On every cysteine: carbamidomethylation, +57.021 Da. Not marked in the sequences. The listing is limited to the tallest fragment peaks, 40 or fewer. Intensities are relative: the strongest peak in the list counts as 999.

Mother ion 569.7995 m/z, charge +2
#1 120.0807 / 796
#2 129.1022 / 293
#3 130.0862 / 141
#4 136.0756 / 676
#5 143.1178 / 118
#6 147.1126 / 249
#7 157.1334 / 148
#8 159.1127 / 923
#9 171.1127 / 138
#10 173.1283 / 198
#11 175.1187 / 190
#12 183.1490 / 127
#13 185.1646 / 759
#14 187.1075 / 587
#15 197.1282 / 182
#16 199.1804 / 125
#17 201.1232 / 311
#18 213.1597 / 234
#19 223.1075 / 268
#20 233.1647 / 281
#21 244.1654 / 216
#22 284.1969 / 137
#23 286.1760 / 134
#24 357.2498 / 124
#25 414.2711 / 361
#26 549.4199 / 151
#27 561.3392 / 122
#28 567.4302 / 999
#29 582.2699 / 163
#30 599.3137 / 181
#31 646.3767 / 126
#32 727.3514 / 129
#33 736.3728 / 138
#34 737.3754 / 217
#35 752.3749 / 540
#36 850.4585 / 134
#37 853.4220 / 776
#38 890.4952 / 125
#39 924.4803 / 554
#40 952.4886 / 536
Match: SVVTGIEMFR (prob. 0.99)
Formula: C50H83N13O15S
Calculated monoisotopic mass: 1137.5852 Da
Matched intensity: 37%
Neutral mass: 1137.584 Da
Annotated peaks: 175.1187 -> y1, 582.2699 -> y4, 752.3749 -> y6, 853.4220 -> y7, 952.4886 -> y8, 187.1075 -> b2, 286.1760 -> b3, 159.1127 -> a2, 120.0807 -> imm(F)

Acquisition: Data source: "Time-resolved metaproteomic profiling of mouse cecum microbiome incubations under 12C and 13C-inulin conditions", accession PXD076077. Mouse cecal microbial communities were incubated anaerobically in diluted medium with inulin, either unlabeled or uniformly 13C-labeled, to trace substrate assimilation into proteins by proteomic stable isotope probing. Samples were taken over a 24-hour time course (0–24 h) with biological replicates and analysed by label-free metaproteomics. Protease used: trypsin. Fragmentation was carried out by HCD, with Orbitrap Fusion as the instrument.